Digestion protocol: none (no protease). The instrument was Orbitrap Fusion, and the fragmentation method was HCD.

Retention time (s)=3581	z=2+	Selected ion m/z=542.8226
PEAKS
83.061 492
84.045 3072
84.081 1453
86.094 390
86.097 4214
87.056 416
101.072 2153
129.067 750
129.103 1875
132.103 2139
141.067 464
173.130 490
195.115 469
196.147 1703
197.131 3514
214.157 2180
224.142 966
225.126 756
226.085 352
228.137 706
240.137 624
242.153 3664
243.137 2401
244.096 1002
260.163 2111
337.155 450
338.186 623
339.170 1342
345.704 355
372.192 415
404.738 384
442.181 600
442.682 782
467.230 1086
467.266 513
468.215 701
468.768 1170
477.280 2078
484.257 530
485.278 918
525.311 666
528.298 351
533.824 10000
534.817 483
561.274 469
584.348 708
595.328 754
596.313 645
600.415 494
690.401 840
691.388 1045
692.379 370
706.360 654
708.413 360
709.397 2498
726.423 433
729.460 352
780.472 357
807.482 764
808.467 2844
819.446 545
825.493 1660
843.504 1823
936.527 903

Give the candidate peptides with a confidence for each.
QLNEKLVQL
Posterior probability: 99%

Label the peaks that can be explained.
84.045 [immonium E-H2O], 84.081 [immonium K-NH3], 86.097 [immonium L/I], 87.056 [immonium N], 101.072 [a1], 132.103 [y1], 214.157 [a2], 224.142 [b2-H2O], 225.126 [b2-NH3], 226.085 [int NE-H2O], 228.137 [int LN], 242.153 [b2], 243.137 [y2-NH3], 244.096 [int NE], 260.163 [y2], 338.186 [b3-H2O], 339.170 [b3-NH3], 372.192 [int NEK], 404.738 [b7-NH3 2+], 467.230 [b4-H2O], 468.215 [b4-NH3], 468.768 [b8-NH3 2+], 477.280 [b8 2+], 485.278 [int LNEK], 533.824 [parent-H2O 2+], 595.328 [b5-H2O], 596.313 [b5-NH3], 600.415 [y5], 708.413 [b6-H2O], 709.397 [b6-NH3], 726.423 [b6], 729.460 [y6], 807.482 [b7-H2O], 808.467 [b7-NH3], 825.493 [b7], 843.504 [y7], 936.527 [b8-NH3]

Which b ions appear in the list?
b2, b6, b7 and b8.